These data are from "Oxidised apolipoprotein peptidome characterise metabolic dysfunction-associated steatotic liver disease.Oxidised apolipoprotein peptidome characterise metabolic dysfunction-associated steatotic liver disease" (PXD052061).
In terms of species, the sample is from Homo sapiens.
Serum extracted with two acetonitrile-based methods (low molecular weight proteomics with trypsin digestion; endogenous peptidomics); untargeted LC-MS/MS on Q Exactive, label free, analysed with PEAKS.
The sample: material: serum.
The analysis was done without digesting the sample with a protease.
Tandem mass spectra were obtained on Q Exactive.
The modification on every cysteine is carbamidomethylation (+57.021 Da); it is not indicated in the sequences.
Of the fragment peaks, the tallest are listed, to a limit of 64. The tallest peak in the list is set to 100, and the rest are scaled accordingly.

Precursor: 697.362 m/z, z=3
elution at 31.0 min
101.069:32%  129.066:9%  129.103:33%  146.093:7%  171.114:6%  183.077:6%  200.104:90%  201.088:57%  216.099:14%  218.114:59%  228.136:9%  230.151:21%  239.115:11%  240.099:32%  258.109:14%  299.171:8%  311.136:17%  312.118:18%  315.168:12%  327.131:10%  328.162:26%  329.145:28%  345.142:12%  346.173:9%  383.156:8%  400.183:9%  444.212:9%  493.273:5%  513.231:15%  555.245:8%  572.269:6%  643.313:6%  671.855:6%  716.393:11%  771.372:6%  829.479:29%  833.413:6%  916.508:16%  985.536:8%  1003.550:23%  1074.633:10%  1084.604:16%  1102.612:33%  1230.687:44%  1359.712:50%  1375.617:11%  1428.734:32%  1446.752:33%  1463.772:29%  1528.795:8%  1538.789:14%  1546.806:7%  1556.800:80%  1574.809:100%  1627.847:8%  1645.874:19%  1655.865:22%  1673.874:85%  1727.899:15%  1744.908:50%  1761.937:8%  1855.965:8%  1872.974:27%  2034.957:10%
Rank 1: TKTAKDALSSVQESQVAQQA
Posterior probability: 99%
Runners-up: none in contention
PTMs: none | Calculated mass: 2089.0651 Da | Cleavages seen: 13 of 19 | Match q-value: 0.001 | Neutral mass: 2089.064 Da | Residues the ladder does not order: T1-K2, T3-A7, Q19-A20
Labelled peaks:
mz,ion
171.114,int(VA)
200.104,y2-H2O
201.088,y2-NH3
216.099,int(SQ)
218.114,y2
228.136,int(VQ)
230.151,b2
240.099,int(QE-H2O)
258.109,int(QE)
299.171,int(QVA)
315.168,int(AKD)
327.131,int(QES-H2O)
328.162,y3-H2O
329.145,y3-NH3
345.142,int(QES)
346.173,y3
400.183,y4-NH3
444.212,int(SVQE)
493.273,b10-H2O++
671.855,b13-NH3++
716.393,b7
829.479,b8
916.508,b9
985.536,b10-H2O
1003.550,b10
1084.604,b11-H2O
1102.612,b11
1230.687,b12
1359.712,b13
1428.734,b14-H2O
1446.752,b14
1546.806,a15
1556.800,b15-H2O
1574.809,b15
1645.874,a16
1655.865,b16-H2O
1673.874,b16
1727.899,b17-NH3
1744.908,b17
1855.965,b18-NH3
1872.974,b18